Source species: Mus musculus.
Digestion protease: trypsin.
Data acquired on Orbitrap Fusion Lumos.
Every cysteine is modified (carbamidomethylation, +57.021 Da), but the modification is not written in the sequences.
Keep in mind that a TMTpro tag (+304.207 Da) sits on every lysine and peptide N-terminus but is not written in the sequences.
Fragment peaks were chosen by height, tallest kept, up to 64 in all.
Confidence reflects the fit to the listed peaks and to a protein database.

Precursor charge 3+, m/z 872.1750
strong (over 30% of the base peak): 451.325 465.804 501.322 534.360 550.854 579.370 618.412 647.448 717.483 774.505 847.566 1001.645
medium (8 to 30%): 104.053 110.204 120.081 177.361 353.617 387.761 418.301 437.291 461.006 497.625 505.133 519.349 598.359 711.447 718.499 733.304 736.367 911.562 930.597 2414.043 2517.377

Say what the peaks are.
451.325 y1; 598.359 y2; 711.447 y3; 911.562 y5; 418.301 b1; 519.349 b2; 618.412 b3; 717.483 b4; 774.505 b5; 930.597 b7; 1001.645 b8; 534.360 y2-64; 647.448 y3-64; 847.566 y5-64; 104.053 imm M

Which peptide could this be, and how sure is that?
ITVVGVGAVGMACAISILM(+15.99)K, 0.99

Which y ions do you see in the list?
y1, y2, y3 and y5.

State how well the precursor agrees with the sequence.
The calculated value is m/z 872.1712, and the resulting error is +4.4 ppm.

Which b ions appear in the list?
b1, b2, b3, b4, b5, b7 and b8.

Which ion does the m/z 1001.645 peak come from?
What appears at m/z 1001.645 is b8, namely the first 8 residues (ITVVGVGA), charge 1+.